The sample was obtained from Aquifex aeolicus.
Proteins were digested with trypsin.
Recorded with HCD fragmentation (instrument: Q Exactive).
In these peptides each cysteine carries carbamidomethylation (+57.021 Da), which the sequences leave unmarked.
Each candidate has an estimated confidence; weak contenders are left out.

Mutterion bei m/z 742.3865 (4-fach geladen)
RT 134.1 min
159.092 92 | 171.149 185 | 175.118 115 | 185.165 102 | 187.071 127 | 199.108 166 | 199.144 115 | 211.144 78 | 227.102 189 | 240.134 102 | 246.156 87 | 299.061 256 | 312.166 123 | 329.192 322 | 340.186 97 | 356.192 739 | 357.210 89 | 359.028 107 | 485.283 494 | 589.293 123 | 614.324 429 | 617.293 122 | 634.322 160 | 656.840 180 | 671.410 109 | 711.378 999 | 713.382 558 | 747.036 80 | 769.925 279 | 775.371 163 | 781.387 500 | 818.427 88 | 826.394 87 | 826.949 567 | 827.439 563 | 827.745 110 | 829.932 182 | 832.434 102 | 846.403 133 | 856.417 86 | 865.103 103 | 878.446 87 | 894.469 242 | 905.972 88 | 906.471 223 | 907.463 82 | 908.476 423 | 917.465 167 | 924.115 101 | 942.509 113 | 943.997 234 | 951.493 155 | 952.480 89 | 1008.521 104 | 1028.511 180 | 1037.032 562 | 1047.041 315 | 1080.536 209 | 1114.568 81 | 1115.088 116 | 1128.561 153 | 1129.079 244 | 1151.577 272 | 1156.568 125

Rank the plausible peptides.
KEVYNFIGEAYNLLRPANYPEGVPGR
ID confidence: firm, 99%
Could also be: none

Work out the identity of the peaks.
175.118 y1
329.192 y3
485.283 y5
614.324 y6
711.378 y7
356.192 y7++
1156.568 y11
656.840 y12++
713.382 y13++
769.925 y14++
826.949 y15++
908.476 y16++
943.997 y17++
1008.521 y18++
1037.032 y19++
357.210 b3
634.322 b5
781.387 b6
894.469 b7
951.493 b8
1080.536 b9
1151.577 b10
905.972 b15++
1047.041 b18++
312.166 y3-NH3
818.427 y15-NH3++
1028.511 y19-NH3++
240.134 b2-H2O
340.186 b3-NH3
617.293 b5-NH3
187.071 int. GE
199.108 int. PE-CO
227.102 int. PE

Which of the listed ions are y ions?
y1, y3, y5, y6, y7, y11, y12, y13, y14, y15, y16, y17, y18 and y19.

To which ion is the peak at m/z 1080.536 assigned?
The ion at m/z 1080.536 is b9, corresponding to the first 9 residues (KEVYNFIGE), charge 1+.